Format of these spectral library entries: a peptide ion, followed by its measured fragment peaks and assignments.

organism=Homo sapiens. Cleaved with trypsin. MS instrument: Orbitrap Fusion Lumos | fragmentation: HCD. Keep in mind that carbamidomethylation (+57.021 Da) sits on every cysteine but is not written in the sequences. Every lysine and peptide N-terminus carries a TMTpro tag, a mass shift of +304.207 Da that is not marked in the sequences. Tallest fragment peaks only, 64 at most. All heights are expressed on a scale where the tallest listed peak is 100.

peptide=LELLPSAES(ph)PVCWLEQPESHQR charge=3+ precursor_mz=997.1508
773.507  100 b4
753.361  64 y6
1010.462  46 y8
660.424  40 b3
1123.545  36 y9
1309.623  25 y10
1469.653  24 y11
881.419  23 y7
1028.628  18 b7
1226.690  17 b9-H3PO4
451.319  15
227.102  15 internal PE
178.394  15
178.401  15
547.340  15 b2
662.375  14
527.267  14 y4
326.170  14
639.398  13
538.350  13
928.470  13
957.590  12 b6
791.924  12
159.091  12 immonium W
1059.510  11
648.379  11
711.911  10
1117.467  9
964.826  9
418.298  9 b1
347.116  9 internal CW
839.341  8
1157.670  8 b8
1010.617  7 b7-H2O
319.121  7 internal CW-CO
768.439  7
440.236  7 y3
1505.621  7
697.912  6
864.394  6 y7-NH3
777.927  6
746.420  5
303.176  5 y2
1158.580  5
772.504  5
454.192  5
1484.744  5
833.392  5 y13(2+)
1568.723  5 y12
741.365  5
175.118  5 y1
650.313  5
736.335  5 y6-NH3
992.450  5 y8-H2O
169.133  4
699.285  4
745.513  4 a4
357.158  4 internal PVC
425.238  4
735.333  4 y11(2+)
1483.741  4
266.149  4
589.241  4 internal CWLE
1452.625  4 y11-NH3
Estimated confidence: very strong, 99%

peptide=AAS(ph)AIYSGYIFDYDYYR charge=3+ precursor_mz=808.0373
136.075  100 immonium Y
1041.428  73 y7
587.346  64 b4-H3PO4
700.430  58 b5-H3PO4
798.406  45 b5
779.333  41 y5
1154.511  33 y8
501.244  33 y3
894.360  28 y6
451.319  24
336.721  22
672.435  18
1462.630  17 y11 13C
1374.595  17 y10
120.080  16 immonium F
1461.628  16 y11
516.309  15 b3-H3PO4
280.179  15
290.113  15 internal YSG-H2O
308.123  14 internal YSG
294.177  14
178.399  13
175.118  12 y1
1007.546  12 b8-H3PO4
1317.575  10 y9
376.251  10 b1
770.411  9 a5
863.492  9 b6-H3PO4
921.988  9
616.271  8 y4
251.102  8 internal YS
685.323  8 b4
970.976  8
447.288  8 b2
1625.689  7 y12 13C
404.749  7
233.091  7 internal YS-H2O
1170.610  7 b9-H3PO4
1624.690  7 y12
580.361  7
1087.514  7 b8-H2O
338.181  7 y2
193.096  6
765.409  6
913.455  6
321.155  6 y2-NH3
1105.523  5 b8
399.707  5
443.191  5
249.159  5
559.352  5
305.214  5 tag ion
1040.462  5
713.393  5
564.403  5
989.535  5
961.468  5 b6
681.409  5
541.191  4 internal FDYD
932.513  4
223.107  4 internal YS-CO
263.102  4 internal FD
385.150  4
394.124  4 internal DYD
Estimated confidence: very strong, 99%

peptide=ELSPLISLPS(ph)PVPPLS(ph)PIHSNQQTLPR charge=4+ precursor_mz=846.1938
833.953  100 y15-H3PO4(2+)
882.941  82 y15(2+)
634.373  40 b3
844.509  37 b5
1026.614  31 b7-H2O
1139.697  20 b8-H2O
588.964  19 y15(3+)
1044.624  19 b7
616.362  18 b3-H2O
1290.688  16 y11
957.592  16 b6
980.521  14
195.076  11
842.959  11
1157.707  11 b8
461.179  10 internal PS(ph)PV
451.320  10
943.494  10 y8
1080.553  10 y9
167.081  10
357.211  10
265.058  9 internal PS(ph)
732.457  9
547.341  9 b2
335.207  9
824.948  9
785.427  8 y14-H3PO4(2+)
873.936  8 y15-H2O(2+)
377.218  8
433.184  8
393.249  7
1029.510  7
272.171  7 y2
366.216  7
556.305  7
595.373  7
266.150  7
1015.049  6
1064.039  6 y19-H3PO4(2+)
434.257  6 b1
1016.910  6
1666.896  6 y15-H3PO4
363.202  6 y6-NH3(2+)
540.780  6 y9(2+)
933.005  5
422.758  5
178.400  5
910.477  4
294.144  4
508.341  4
816.514  4 a5
680.358  4 y12-H3PO4(2+)
1073.452  4
169.133  4
709.695  4
932.011  4 y17-H3PO4(2+)
550.388  4
1569.843  3 y14-H3PO4
645.848  3 y11(2+)
967.020  3
183.149  3 internal PL-CO
513.811  3
1359.710  3 y12-H3PO4
211.144  3 internal PL
Estimated confidence: very strong, 99%

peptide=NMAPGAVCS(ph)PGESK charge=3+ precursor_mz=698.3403
621.334  100 b3
538.351  71 y2
846.444  66 b6
959.509  51
945.512  48 b7
451.319  36 y1
550.297  31 b2
724.415  30 y4
411.238  25 y5(2+)
667.393  24 y3
821.467  24 y5
775.407  22 b5
226.118  22 internal APG
480.259  19
1174.562  18 b9-H3PO4
208.107  14
419.257  14 b1
155.081  12 internal PG
445.748  12 y6-H3PO4(2+)
178.399  12
311.171  12
388.208  11
422.166  11
818.450  9 a6
1050.518  8 y7-H3PO4
612.359  8
224.102  8
593.339  8 a3
890.487  8 y6-H3PO4
471.254  7
297.191  7
325.186  7 internal PGAV
284.123  6 internal PGE
941.498  6
305.214  6 tag ion
917.518  6 a7
620.332  6
388.288  6
293.124  5
423.726  5
394.171  5
706.404  5 y4-H2O
483.317  5
676.387  5
402.232  5 y5-H2O(2+)
525.763  5 y7-H3PO4(2+)
230.170  5
236.102  5
547.838  5
642.348  4
845.442  4
629.341  4
1105.541  4 b8
649.382  3 y3-H2O
1083.556  3
353.145  3
537.348  3
549.294  3
359.697  3
198.123  3
833.940  3
944.508  3
522.302  3 a2
241.081  3
Estimated confidence: very strong, 99%

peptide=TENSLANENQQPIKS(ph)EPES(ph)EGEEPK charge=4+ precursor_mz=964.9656
548.372  100 y2
1064.573  56
920.499  45 b6
849.463  36 b5
1113.562  29 y14-H3PO4(2+)
736.379  27 b4
1163.584  24 b8
451.319  21 y1
644.322  19 y9-H3PO4(2+)
1034.542  19 b7
863.478  18 y5
703.347  15
1533.744  15 b11
841.509  15
1187.627  15 b16-H3PO4(2+)
710.051  14
1277.627  13 b9
959.506  13
582.296  13
677.415  13 y3
1287.637  12 y9-H3PO4
742.710  12
274.689  11 y2(2+)
649.348  11 b3
718.368  10 b4-H2O
659.404  9 y3-H2O
1088.594  9 b14(2+)
1120.090  9
643.445  9 internal PIK
926.462  8
1405.686  8 b10
693.310  8 y9(2+)
1008.494  8 y12-H3PO4(2+)
831.452  8 b5-H2O
388.287  7
740.272  7
758.862  7
767.376  7
1179.114  7
535.304  7 b2
1516.720  6 b11-NH3
1169.079  6
305.214  6 tag ion
416.230  6
806.457  6 y4
821.468  6 a5
244.092  6 internal EN
547.369  6
230.169  6
1056.069  6
635.317  6
460.753  5
226.081  5 internal EN-H2O
178.401  5
178.394  5
1073.578  5
932.464  5
1061.542  5 y7-H3PO4
1104.554  5
1580.775  5
611.230  5
354.140  5
694.834  5
790.890  5
Estimated confidence: very strong, 99%